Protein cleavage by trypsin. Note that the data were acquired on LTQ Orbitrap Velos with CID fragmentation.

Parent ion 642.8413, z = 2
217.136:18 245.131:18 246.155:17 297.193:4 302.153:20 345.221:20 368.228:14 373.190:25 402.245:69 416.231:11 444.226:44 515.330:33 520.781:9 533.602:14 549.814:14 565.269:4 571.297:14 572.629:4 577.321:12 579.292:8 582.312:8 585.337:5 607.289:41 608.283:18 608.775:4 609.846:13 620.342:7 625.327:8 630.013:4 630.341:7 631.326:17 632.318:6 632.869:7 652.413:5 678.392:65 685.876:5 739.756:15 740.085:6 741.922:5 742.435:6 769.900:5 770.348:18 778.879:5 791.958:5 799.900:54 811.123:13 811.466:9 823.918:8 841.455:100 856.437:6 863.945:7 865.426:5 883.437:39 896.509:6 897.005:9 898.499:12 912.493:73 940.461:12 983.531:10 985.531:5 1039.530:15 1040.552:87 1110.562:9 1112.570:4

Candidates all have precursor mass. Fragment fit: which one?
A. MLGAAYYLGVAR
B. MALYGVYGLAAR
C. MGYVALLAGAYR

A = MLGAAYYLGVAR.

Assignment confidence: confident
Marked peaks:
  217.136 a(2)
  245.131 b(2)
  246.155 y(2)
  302.153 b(3)
  345.221 y(3)
  373.190 b(4)
  402.245 y(4)
  416.231 a(5)
  444.226 b(5)
  515.330 y(5)
  520.781 y(10)(2+)
  577.321 y(11)(2+)
  579.292 a(6)
  607.289 b(6)
  678.392 y(6)
  770.348 b(7)
  841.455 y(7)
  865.426 b(8)-H2O
  883.437 b(8)
  912.493 y(8)
  940.461 b(9)
  983.531 y(9)
  1039.530 b(10)
  1040.552 y(10)
  1110.562 b(11)